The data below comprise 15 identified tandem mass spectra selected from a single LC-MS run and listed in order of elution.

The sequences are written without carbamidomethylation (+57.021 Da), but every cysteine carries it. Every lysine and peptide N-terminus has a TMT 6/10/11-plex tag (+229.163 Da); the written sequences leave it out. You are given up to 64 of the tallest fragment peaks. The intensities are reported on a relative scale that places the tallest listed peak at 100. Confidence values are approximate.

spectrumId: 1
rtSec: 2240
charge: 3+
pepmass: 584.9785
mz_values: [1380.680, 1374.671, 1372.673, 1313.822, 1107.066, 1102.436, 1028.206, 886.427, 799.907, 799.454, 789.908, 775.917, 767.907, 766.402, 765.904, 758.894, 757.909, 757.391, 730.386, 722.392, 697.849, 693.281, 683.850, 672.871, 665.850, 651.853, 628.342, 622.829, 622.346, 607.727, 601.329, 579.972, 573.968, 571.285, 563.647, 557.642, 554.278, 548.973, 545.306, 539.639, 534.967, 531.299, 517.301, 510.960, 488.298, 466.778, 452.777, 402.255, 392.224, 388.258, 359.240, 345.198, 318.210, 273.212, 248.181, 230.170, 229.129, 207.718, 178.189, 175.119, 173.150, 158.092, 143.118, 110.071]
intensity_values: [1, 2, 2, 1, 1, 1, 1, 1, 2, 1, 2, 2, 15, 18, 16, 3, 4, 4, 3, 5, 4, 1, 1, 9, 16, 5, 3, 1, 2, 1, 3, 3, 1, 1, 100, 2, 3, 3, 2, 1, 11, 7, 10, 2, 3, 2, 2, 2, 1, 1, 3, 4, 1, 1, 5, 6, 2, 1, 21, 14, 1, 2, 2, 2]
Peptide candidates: {"DTKEEM[+15.9949]GELAR": 0.90}
Precursor mass error: +0.4 ppm; Species: Homo sapiens; Measured neutral mass: 1751.914 Da
Peak assignments: 175.119 is y1, 359.240 is y3, 545.306 is y5, 345.198 is b1, 402.255 is b3(2+), 466.778 is b4(2+), 531.299 is b5(2+), 697.849 is b8(2+), 789.908 is b10(2+), 158.092 is y1-NH3, 229.129 is y2-NH3, 628.342 is y6-CH4SO, 886.427 is y8-CH4SO, 563.647 is precursor-CH4SO(3+), 230.170 is cleaved tag

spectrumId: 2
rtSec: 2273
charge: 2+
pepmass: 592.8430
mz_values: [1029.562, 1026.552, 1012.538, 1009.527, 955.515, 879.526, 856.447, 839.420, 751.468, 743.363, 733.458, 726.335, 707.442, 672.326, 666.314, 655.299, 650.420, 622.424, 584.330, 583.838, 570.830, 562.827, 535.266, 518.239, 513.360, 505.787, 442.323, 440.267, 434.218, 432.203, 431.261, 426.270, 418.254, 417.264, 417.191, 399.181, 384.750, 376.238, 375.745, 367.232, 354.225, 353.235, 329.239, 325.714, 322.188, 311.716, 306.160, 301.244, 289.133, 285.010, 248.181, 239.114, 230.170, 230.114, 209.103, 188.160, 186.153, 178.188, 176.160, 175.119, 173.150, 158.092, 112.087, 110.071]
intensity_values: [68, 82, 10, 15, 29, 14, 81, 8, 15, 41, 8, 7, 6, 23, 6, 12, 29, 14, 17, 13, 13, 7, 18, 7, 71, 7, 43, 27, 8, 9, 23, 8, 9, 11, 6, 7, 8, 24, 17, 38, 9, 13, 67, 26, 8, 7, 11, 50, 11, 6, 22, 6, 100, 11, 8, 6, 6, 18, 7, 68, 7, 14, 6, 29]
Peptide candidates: {"VIAHTQMR": 0.99}
Precursor mass error: +1.3 ppm; Species: Homo sapiens; Measured neutral mass: 1183.671 Da
Peak assignments: 175.119 is y1, 306.160 is y2, 434.218 is y3, 535.266 is y4, 672.326 is y5, 743.363 is y6, 856.447 is y7, 329.239 is b1, 442.323 is b2, 513.360 is b3, 650.420 is b4, 325.714 is b4(2+), 751.468 is b5, 376.238 is b5(2+), 879.526 is b6, 440.267 is b6(2+), 505.787 is b7(2+), 158.092 is y1-NH3, 289.133 is y2-NH3, 417.191 is y3-NH3, 518.239 is y4-NH3, 655.299 is y5-NH3, 726.335 is y6-NH3, 839.420 is y7-NH3, 733.458 is b5-H2O, 367.232 is b5-H2O(2+), 431.261 is b6-H2O(2+), 301.244 is a1, 622.424 is a4, 583.838 is precursor-H2O(2+), 584.330 is precursor-NH3(2+), 209.103 is int AH, 230.114 is int TQ, 239.114 is int HT, 322.188 is int IAH, 110.071 is Imm-H, 112.087 is Imm-R-NH3, 230.170 is cleaved tag

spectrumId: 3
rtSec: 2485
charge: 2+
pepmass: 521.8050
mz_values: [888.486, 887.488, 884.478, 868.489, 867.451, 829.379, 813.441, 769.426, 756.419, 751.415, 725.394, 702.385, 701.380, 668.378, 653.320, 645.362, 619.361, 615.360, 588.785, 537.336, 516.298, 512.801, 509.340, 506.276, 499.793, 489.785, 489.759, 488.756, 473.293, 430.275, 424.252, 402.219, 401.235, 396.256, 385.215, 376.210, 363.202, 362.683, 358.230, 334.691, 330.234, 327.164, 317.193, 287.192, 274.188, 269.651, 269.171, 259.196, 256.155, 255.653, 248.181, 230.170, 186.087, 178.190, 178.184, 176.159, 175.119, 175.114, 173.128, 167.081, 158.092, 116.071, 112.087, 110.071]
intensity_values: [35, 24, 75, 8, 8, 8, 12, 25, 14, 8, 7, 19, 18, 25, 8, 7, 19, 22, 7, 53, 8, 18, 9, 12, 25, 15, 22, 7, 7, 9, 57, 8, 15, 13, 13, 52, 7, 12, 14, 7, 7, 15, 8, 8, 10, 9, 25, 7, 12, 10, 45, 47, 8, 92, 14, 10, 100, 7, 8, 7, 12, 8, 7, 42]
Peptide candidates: {"GHLMTVR": 0.98}
Precursor mass error: -0.2 ppm; Species: Homo sapiens; Measured neutral mass: 1041.595 Da
Peak assignments: 175.119 is y1, 274.188 is y2, 506.276 is y4, 619.361 is y5, 756.419 is y6, 287.192 is b1, 424.252 is b2, 537.336 is b3, 668.378 is b4, 334.691 is b4(2+), 769.426 is b5, 385.215 is b5(2+), 868.489 is b6, 158.092 is y1-NH3, 751.415 is b5-H2O, 376.210 is b5-H2O(2+), 259.196 is a1, 396.256 is a2, 509.340 is a3, 512.801 is precursor-H2O(2+), 110.071 is Imm-H, 112.087 is Imm-R-NH3, 230.170 is cleaved tag

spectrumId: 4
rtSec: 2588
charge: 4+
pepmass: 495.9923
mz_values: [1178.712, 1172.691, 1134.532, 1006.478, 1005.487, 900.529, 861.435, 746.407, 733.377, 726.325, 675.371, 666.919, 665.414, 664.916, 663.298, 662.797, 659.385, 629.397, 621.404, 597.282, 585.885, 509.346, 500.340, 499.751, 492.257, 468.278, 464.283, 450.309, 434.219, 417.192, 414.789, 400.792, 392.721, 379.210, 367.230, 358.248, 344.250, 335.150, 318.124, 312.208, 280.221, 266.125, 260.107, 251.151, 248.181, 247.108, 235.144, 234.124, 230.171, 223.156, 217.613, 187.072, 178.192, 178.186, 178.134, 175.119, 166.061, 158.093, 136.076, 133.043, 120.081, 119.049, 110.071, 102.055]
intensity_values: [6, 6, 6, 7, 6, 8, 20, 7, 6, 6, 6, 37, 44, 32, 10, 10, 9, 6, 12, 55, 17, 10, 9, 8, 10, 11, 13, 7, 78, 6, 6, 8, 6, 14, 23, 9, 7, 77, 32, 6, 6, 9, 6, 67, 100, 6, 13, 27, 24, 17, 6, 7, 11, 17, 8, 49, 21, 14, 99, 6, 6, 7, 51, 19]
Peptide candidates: {"LHQMSVADSGEYVCR": 0.90}
Precursor mass error: +0.2 ppm; Species: Homo sapiens; Measured neutral mass: 1979.940 Da
Peak assignments: 175.119 is y1, 335.150 is y2, 434.219 is y3, 217.613 is y3(2+), 597.282 is y4, 726.325 is y5, 158.093 is y1-NH3, 318.124 is y2-NH3, 417.192 is y3-NH3, 102.055 is Imm-E, 110.071 is Imm-H, 133.043 is Imm-C(cam), 136.076 is Imm-Y, 230.171 is cleaved tag

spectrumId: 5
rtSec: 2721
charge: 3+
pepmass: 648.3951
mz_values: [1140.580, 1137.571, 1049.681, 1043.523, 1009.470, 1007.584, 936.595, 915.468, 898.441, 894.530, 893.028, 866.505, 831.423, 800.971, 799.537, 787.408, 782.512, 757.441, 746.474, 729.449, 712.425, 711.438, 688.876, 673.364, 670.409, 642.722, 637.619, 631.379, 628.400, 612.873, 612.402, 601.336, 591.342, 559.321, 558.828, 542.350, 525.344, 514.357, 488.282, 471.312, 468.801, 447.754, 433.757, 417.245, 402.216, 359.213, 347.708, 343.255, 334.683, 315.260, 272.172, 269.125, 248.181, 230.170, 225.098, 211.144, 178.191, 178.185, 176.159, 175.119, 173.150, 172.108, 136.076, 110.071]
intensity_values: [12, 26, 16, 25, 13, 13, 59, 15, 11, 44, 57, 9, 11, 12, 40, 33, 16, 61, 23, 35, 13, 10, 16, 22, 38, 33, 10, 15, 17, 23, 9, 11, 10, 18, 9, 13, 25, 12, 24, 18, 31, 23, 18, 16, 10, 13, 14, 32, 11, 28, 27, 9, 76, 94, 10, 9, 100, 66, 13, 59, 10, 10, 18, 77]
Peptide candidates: {"LQAQSHLHGIKPR": 0.99}
Precursor mass error: +0.2 ppm; Species: Homo sapiens; Measured neutral mass: 1942.163 Da
Peak assignments: 175.119 is y1, 272.172 is y2, 799.537 is y5, 936.595 is y6, 468.801 is y6(2+), 1049.681 is y7, 525.344 is y7(2+), 800.971 is y12(2+), 343.255 is b1, 471.312 is b2, 542.350 is b3, 670.409 is b4, 757.441 is b5, 447.754 is b6(2+), 1007.584 is b7, 601.336 is b9(2+), 612.402 is y3-NH3, 782.512 is y5-NH3, 315.260 is a1, 514.357 is a3, 729.449 is a5, 642.722 is precursor-NH3(3+), 110.071 is Imm-H, 230.170 is cleaved tag

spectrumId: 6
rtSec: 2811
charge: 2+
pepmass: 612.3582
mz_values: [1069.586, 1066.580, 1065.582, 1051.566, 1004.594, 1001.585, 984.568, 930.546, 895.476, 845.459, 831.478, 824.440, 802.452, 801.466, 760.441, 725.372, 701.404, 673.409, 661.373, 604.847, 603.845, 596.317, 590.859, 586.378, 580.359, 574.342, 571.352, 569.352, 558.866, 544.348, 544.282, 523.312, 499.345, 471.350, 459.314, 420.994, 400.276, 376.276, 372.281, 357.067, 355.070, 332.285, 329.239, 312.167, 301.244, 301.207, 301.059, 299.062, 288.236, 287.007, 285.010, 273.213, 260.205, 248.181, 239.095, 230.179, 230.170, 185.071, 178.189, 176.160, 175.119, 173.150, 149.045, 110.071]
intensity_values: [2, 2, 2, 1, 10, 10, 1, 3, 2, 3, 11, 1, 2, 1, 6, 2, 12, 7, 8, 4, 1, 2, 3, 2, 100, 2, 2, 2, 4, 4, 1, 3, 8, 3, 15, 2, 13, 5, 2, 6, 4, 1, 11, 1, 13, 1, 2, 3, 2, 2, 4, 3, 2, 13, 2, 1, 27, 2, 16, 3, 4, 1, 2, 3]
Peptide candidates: {"VAVSDM[+15.9949]K": 0.99}
Precursor mass error: +1.7 ppm; Species: Homo sapiens; Measured neutral mass: 1222.702 Da
Peak assignments: 376.276 is y1, 523.312 is y2, 725.372 is y4, 824.440 is y5, 895.476 is y6, 329.239 is b1, 400.276 is b2, 499.345 is b3, 586.378 is b4, 701.404 is b5, 459.314 is y2-CH4SO, 574.342 is y3-CH4SO, 661.373 is y4-CH4SO, 760.441 is y5-CH4SO, 831.478 is y6-CH4SO, 301.244 is a1, 372.281 is a2, 471.350 is a3, 673.409 is a5, 580.359 is precursor-CH4SO(2+), 603.845 is precursor-NH3(2+), 230.170 is cleaved tag

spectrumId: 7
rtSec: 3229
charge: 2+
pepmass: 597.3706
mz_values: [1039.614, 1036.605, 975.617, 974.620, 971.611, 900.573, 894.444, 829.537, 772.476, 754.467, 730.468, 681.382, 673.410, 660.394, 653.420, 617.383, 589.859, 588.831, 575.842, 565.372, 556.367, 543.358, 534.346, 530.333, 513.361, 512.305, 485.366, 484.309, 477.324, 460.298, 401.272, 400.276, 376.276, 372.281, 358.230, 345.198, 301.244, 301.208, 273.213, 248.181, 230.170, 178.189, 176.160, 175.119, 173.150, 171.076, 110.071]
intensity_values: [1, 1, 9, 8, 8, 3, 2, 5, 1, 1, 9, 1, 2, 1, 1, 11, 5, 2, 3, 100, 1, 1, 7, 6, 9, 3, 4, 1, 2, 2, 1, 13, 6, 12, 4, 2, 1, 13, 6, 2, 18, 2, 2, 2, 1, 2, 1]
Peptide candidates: {"AVLM[+15.9949]GTK": 0.99}
Precursor mass error: +0.9 ppm; Species: Homo sapiens; Measured neutral mass: 1192.727 Da
Peak assignments: 376.276 is y1, 477.324 is y2, 534.346 is y3, 681.382 is y4, 301.208 is b1, 400.276 is b2, 513.361 is b3, 660.394 is b4, 460.298 is y2-NH3, 617.383 is y4-CH4SO, 730.468 is y5-CH4SO, 829.537 is y6-CH4SO, 653.420 is b5-CH4SO, 754.467 is b6-CH4SO, 273.213 is a1, 372.281 is a2, 485.366 is a3, 565.372 is precursor-CH4SO(2+), 230.170 is cleaved tag

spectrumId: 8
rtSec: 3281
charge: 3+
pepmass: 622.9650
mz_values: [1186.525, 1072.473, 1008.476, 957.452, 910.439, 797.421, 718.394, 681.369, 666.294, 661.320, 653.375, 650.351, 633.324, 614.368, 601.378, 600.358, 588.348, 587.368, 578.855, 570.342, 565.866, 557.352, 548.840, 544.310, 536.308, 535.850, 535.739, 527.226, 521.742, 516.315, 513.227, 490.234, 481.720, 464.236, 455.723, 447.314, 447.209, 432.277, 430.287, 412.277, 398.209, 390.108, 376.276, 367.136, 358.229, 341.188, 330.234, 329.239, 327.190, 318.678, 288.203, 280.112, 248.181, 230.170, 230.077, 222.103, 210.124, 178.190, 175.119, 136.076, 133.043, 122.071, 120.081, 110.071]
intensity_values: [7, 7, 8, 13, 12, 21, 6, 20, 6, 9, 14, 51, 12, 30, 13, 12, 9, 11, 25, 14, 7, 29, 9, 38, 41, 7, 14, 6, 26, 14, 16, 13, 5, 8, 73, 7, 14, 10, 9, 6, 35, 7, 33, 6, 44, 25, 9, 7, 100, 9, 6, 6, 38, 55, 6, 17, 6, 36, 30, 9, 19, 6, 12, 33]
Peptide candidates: {"QWHNDCFNCK": 0.99}
Precursor mass error: +1.3 ppm; Species: Homo sapiens; Measured neutral mass: 1865.873 Da
Peak assignments: 376.276 is y1, 536.308 is y2, 650.351 is y3, 797.421 is y4, 957.452 is y5, 1072.473 is y6, 1186.525 is y7, 358.229 is b1, 544.310 is b2, 681.369 is b3, 341.188 is b3(2+), 398.209 is b4(2+), 910.439 is b5, 455.723 is b5(2+), 535.739 is b6(2+), 666.294 is b8(2+), 633.324 is y3-NH3, 447.209 is b5-NH3(2+), 527.226 is b6-NH3(2+), 330.234 is a1, 516.315 is a2, 653.375 is a3, 230.077 is int ND, 367.136 is int HND, 390.108 is int NDC, 110.071 is Imm-H, 120.081 is Imm-F, 133.043 is Imm-C(cam), 230.170 is cleaved tag

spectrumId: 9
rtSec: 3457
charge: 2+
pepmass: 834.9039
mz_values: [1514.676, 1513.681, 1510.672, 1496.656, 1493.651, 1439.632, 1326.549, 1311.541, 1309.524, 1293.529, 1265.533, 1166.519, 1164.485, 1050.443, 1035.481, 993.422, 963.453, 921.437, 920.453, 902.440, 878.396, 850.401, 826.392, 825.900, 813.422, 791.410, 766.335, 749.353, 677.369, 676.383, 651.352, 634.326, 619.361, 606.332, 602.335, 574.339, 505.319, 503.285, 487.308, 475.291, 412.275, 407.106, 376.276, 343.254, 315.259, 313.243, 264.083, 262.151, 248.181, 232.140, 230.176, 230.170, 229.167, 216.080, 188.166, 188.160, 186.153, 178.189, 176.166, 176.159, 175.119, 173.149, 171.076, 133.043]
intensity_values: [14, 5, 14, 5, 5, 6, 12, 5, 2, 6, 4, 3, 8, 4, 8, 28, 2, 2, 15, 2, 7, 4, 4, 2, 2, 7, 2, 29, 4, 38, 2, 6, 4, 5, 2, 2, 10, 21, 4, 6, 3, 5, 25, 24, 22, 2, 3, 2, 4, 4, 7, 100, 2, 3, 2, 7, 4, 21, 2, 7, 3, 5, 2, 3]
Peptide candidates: {"ICMDEDGNEK": 0.99}
Precursor mass error: +1.9 ppm; Species: Homo sapiens; Measured neutral mass: 1667.793 Da
Peak assignments: 376.276 is y1, 505.319 is y2, 619.361 is y3, 676.383 is y4, 791.410 is y5, 920.453 is y6, 1035.481 is y7, 1166.519 is y8, 1326.549 is y9, 343.254 is b1, 503.285 is b2, 634.326 is b3, 749.353 is b4, 878.396 is b5, 993.422 is b6, 1050.443 is b7, 1164.485 is b8, 1293.529 is b9, 487.308 is y2-H2O, 602.335 is y3-NH3, 902.440 is y6-H2O, 1309.524 is y9-NH3, 315.259 is a1, 475.291 is a2, 606.332 is a3, 850.401 is a5, 1265.533 is a9, 825.900 is precursor-H2O(2+), 826.392 is precursor-NH3(2+), 407.106 is int CMD, 133.043 is Imm-C(cam), 230.170 is cleaved tag

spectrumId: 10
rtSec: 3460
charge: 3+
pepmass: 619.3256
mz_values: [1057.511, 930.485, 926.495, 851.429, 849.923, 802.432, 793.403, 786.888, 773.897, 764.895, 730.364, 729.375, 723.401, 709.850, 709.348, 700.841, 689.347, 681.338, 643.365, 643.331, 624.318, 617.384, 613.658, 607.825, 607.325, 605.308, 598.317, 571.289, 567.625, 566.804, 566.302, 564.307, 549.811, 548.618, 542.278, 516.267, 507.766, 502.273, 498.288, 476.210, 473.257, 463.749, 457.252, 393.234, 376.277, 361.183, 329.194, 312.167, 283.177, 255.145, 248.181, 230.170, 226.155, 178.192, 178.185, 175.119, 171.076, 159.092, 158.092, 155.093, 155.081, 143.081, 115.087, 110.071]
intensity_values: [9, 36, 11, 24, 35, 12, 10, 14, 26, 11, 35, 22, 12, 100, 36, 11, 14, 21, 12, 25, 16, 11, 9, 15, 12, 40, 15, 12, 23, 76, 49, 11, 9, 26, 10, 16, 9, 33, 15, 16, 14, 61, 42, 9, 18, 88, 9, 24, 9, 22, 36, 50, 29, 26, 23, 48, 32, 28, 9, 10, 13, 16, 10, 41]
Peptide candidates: {"ERPAGADSLSWGAGPR": 0.90}
Precursor mass error: +0.5 ppm; Species: Homo sapiens; Measured neutral mass: 1854.955 Da
Peak assignments: 175.119 is y1, 329.194 is y3, 457.252 is y5, 643.331 is y6, 730.364 is y7, 930.485 is y9, 926.495 is b7, 463.749 is b7(2+), 607.325 is b10(2+), 158.092 is y1-NH3, 255.145 is y2-NH3, 312.167 is y3-NH3, 498.288 is b2-NH3, 723.401 is b5-NH3, 598.317 is b10-H2O(2+), 613.658 is precursor-NH3(3+), 159.092 is Imm-W, 230.170 is cleaved tag, 607.825 is b10(2+)+i

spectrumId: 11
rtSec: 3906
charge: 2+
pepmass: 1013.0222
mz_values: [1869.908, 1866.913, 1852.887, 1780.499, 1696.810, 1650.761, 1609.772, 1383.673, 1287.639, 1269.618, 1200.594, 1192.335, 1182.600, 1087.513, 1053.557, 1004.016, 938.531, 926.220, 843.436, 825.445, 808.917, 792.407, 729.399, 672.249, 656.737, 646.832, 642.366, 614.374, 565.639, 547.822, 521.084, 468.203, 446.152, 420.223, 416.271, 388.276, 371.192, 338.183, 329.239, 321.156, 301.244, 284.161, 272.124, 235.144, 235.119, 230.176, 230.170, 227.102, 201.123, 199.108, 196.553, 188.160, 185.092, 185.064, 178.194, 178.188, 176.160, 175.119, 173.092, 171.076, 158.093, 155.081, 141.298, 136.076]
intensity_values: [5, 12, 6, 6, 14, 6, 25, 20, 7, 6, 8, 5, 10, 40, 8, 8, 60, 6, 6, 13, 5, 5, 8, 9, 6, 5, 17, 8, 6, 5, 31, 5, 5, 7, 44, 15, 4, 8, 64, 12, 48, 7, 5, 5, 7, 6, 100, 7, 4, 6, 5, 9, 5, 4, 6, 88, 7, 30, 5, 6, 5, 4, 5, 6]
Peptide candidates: {"VSPESNEDISTTVVYR": 0.99}
Precursor mass error: +1.6 ppm; Species: Homo sapiens; Measured neutral mass: 2024.030 Da
Peak assignments: 175.119 is y1, 338.183 is y2, 825.445 is y7, 938.531 is y8, 1053.557 is y9, 1182.600 is y10, 1383.673 is y12, 1609.772 is y14, 1696.810 is y15, 329.239 is b1, 416.271 is b2, 642.366 is b4, 729.399 is b5, 843.436 is b6, 1087.513 is b8, 1200.594 is b9, 158.093 is y1-NH3, 321.156 is y2-NH3, 420.223 is y3-NH3, 1269.618 is b10-H2O, 301.244 is a1, 388.276 is a2, 614.374 is a4, 1004.016 is precursor-H2O(2+), 185.092 is int SP, 199.108 is int PE-CO, 201.123 is int IS, 227.102 is int PE, 446.152 is int SNED, 672.249 is int PESNED, 136.076 is Imm-Y, 230.170 is cleaved tag

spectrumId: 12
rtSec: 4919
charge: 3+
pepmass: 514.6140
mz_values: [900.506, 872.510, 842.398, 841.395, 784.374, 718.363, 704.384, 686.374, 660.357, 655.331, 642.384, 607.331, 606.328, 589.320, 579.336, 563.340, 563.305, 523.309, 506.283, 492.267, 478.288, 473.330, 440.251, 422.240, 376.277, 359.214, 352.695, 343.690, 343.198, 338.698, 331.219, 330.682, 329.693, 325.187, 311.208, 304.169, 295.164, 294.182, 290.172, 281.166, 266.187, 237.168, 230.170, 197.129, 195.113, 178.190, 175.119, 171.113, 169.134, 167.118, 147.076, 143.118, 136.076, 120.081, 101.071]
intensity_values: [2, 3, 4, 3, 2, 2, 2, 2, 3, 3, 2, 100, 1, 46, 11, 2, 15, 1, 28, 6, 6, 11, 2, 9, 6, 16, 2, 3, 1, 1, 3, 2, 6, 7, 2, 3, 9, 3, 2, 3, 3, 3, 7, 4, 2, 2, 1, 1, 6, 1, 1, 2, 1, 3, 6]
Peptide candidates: {"FDYEGLDPK": 0.90}
Precursor mass error: +1.5 ppm; Species: Homo sapiens; Measured neutral mass: 1540.820 Da
Peak assignments: 376.277 is y1, 473.330 is y2, 237.168 is y2(2+), 492.267 is b2, 655.331 is b3, 784.374 is b4, 841.395 is b5, 120.081 is Imm-F, 136.076 is Imm-Y, 230.170 is cleaved tag

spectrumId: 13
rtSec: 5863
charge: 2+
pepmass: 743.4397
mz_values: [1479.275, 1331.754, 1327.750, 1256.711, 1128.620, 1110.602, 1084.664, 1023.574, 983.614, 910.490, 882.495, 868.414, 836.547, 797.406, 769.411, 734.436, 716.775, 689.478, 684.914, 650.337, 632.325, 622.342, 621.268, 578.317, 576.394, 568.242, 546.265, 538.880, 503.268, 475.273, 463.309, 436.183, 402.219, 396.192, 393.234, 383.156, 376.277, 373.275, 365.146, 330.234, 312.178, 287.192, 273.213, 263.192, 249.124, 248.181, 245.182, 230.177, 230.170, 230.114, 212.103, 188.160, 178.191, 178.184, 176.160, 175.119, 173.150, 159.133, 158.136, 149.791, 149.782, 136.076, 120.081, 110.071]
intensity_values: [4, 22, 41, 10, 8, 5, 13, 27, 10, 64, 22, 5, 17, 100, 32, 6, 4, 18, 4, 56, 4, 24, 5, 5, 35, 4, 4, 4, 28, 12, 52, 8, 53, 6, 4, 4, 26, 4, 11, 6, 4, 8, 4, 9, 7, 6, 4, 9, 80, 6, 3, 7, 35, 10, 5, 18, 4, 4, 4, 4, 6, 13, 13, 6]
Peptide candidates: {"GDTFFIISK": 0.99}
Precursor mass error: +0.3 ppm; Species: Homo sapiens; Measured neutral mass: 1484.865 Da
Peak assignments: 376.277 is y1, 463.309 is y2, 576.394 is y3, 689.478 is y4, 836.547 is y5, 983.614 is y6, 1084.664 is y7, 287.192 is b1, 402.219 is b2, 503.268 is b3, 650.337 is b4, 797.406 is b5, 910.490 is b6, 1023.574 is b7, 1110.602 is b8, 632.325 is b4-H2O, 475.273 is a3, 622.342 is a4, 769.411 is a5, 882.495 is a6, 734.436 is precursor-H2O(2+), 249.124 is int TF, 396.192 is int TFF, 120.081 is Imm-F, 230.170 is cleaved tag

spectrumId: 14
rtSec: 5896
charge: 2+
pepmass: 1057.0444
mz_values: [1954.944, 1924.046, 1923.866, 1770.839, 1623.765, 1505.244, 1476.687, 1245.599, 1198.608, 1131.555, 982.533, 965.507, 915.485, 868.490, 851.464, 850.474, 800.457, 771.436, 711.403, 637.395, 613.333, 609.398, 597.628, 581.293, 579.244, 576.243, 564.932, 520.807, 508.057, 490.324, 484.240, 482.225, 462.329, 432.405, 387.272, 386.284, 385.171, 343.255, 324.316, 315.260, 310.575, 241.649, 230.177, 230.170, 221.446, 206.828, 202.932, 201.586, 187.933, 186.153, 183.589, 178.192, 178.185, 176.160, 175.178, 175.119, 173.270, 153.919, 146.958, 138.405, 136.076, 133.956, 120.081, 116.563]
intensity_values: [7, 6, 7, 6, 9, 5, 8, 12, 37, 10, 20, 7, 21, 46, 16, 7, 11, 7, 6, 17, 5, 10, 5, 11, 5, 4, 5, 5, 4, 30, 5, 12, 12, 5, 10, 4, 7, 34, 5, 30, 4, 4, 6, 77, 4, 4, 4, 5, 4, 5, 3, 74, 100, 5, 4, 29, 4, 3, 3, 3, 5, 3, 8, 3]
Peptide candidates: {"IFFYDSENPPASEVLR": 0.99}
Precursor mass error: +0.6 ppm; Species: Homo sapiens; Measured neutral mass: 2112.074 Da
Peak assignments: 175.119 is y1, 387.272 is y3, 771.436 is y7, 868.490 is y8, 982.533 is y9, 1198.608 is y11, 1476.687 is y13, 1623.765 is y14, 1770.839 is y15, 343.255 is b1, 490.324 is b2, 637.395 is b3, 800.457 is b4, 915.485 is b5, 1131.555 is b7, 1245.599 is b8, 850.474 is y8-H2O, 851.464 is y8-NH3, 965.507 is y9-NH3, 315.260 is a1, 462.329 is a2, 609.398 is a3, 385.171 is int PASE, 482.225 is int PPASE, 484.240 is int PASEV, 581.293 is int PPASEV, 120.081 is Imm-F, 136.076 is Imm-Y, 230.170 is cleaved tag

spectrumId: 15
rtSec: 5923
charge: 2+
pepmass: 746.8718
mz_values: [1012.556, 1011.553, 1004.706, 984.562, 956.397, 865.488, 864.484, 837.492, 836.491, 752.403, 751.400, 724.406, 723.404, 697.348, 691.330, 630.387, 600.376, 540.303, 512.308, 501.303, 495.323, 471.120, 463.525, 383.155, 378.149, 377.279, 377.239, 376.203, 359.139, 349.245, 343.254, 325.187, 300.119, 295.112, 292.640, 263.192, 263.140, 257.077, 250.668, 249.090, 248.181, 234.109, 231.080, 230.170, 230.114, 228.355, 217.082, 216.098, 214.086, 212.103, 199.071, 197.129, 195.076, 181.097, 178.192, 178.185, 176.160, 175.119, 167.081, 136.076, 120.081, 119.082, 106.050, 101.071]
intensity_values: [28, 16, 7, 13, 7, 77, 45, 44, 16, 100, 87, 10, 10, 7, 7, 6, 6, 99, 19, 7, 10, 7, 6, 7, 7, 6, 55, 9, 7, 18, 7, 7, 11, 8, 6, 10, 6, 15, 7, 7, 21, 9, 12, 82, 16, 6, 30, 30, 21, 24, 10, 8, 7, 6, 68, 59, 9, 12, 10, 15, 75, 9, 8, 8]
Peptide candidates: {"FYPNLFM[+15.9949]TQS": 0.99}
Precursor mass error: +1.3 ppm; Species: Homo sapiens; Measured neutral mass: 1491.729 Da
Peak assignments: 106.050 is y1, 234.109 is y2, 377.239 is b1, 540.303 is b2, 751.400 is b4, 864.484 is b5, 1011.553 is b6, 216.098 is y2-H2O, 217.082 is y2-NH3, 349.245 is a1, 512.308 is a2, 723.404 is a4, 836.491 is a5, 325.187 is int PNL, 101.071 is Imm-Q, 120.081 is Imm-F, 136.076 is Imm-Y, 230.170 is cleaved tag

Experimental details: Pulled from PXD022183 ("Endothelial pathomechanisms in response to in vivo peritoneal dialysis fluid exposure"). Sampled organism(s): Homo sapiens. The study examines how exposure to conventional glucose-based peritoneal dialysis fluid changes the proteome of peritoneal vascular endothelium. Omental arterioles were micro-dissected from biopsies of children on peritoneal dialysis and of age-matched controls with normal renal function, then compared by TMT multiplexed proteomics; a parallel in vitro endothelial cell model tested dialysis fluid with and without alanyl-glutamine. Enzyme used for proteolysis: trypsin. Instrument = Q Exactive; fragmentation = HCD.